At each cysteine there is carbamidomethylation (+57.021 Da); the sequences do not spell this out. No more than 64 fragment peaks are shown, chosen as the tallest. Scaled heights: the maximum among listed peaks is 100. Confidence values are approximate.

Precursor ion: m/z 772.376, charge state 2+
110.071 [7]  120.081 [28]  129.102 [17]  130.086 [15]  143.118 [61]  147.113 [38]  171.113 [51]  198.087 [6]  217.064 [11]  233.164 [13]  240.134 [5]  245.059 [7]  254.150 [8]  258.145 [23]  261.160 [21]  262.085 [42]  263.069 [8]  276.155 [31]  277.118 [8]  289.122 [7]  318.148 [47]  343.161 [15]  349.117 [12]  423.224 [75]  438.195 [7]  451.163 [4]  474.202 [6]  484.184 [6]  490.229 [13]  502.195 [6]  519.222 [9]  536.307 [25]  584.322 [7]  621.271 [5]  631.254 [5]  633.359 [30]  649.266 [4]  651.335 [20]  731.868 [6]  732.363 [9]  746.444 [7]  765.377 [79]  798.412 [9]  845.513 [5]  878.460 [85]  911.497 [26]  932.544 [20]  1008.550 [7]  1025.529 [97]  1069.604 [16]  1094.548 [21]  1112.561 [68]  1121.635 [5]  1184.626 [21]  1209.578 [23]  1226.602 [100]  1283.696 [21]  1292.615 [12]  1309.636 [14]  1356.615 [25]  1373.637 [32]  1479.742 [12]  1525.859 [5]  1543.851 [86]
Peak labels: 147.113 (y1 +K), 276.155 (y2 +E), 423.224 (y3 +F), 536.307 (y4 +I), 651.335 (y5 +D), 765.377 (y6 +N), 878.460 (y7 +I), 1025.529 (y8 +F), 1112.561 (y9 +S), 1226.602 (y10 +N), 1373.637 (y11 +M(ox)), 171.113 (b2 +GI), 318.148 (b3 +M(ox)), 519.222 (b5 +NS), 129.102 (y1-H2O), 130.086 (y1-NH3), 258.145 (y2-H2O), 1094.548 (y9-H2O), 1209.578 (y10-NH3), 1309.636 (y11-CH4SO), 1356.615 (y11-NH3), 254.150 (b3-CH4SO), 502.195 (b5-NH3), 649.266 (b6-NH3), 143.118 (a2), 233.164 (int(FI-CO)), 261.160 (int(FI)), 262.085 (int(M(ox)N)), 277.118 (int(FE)), 343.161 (int(IND)), 349.117 (int(M(ox)NS)), 490.229 (int(FIND)), 120.081 (imm F)
Assignment: GIM(ox)NSFINDIFEK
Estimated confidence: very high, 99%
Molecular formula: C69H106N16O22S | Intensity explained: 75% | Bond coverage: 11 of 12 | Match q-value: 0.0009 | Precursor neutral mass: 1542.737 Da | Peptide ends: one end was not made by the enzyme | Residues whose order the peaks leave open: G1-I2

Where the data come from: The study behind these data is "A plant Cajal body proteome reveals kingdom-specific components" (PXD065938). Sample origin: Nicotiana benthamiana. The proteins underwent trypsin digestion. Charge deconvolution was applied to those fragments whose charge was readable.